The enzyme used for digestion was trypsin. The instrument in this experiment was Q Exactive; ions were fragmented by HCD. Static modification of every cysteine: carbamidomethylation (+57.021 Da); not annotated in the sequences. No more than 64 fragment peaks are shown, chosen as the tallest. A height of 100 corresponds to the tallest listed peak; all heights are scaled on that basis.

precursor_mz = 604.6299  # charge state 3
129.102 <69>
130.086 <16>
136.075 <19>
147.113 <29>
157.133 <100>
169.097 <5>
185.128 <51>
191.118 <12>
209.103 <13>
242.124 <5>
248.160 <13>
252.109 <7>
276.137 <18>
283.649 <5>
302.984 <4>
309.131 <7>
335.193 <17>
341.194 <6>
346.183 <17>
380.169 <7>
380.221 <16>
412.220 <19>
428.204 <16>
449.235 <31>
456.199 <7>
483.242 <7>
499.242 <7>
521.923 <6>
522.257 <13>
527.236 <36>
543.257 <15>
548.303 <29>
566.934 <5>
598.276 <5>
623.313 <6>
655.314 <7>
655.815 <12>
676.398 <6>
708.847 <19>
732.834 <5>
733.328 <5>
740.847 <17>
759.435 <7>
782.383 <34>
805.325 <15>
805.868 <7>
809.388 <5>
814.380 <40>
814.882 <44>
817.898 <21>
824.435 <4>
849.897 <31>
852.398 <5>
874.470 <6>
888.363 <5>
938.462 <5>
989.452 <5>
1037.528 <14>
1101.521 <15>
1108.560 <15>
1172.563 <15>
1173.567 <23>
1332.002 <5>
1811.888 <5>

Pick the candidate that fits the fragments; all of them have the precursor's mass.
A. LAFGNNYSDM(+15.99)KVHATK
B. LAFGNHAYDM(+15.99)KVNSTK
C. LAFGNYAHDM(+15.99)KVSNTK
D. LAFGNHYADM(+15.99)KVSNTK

Answer: B

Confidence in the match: firm
Fragment matches: y(1)-H2O at 129.102; y(1)-NH3 at 130.086; imm(Y) at 136.075; y(1) at 147.113; a(2) at 157.133; b(2) at 185.128; int HA at 209.103; y(2) at 248.160; int NH at 252.109; int M(+15.99)K at 276.137; int GNH at 309.131; y(3) at 335.193; int GNHA at 380.169; y(7)-CH4SO++ at 380.221; y(7)++ at 412.220; y(4) at 449.235; int FGNH at 456.199; y(14)+++ at 543.257; y(5) at 548.303; y(15)+++ at 566.934; y(11)-CH4SO++ at 623.313; y(11)++ at 655.314; y(6) at 676.398; y(13)-CH4SO++ at 708.847; y(13)++ at 740.847; y(7)-CH4SO at 759.435; y(14)-CH4SO++ at 782.383; y(14)-NH3++ at 805.868; y(14)++ at 814.380; y(14)++ 13C at 814.882; y(15)-CH4SO++ at 817.898; y(15)++ at 849.897; y(8) at 938.462; b(9) at 989.452; y(9)-CH4SO at 1037.528; y(9) at 1101.521; y(10)-CH4SO at 1108.560; y(10) at 1172.563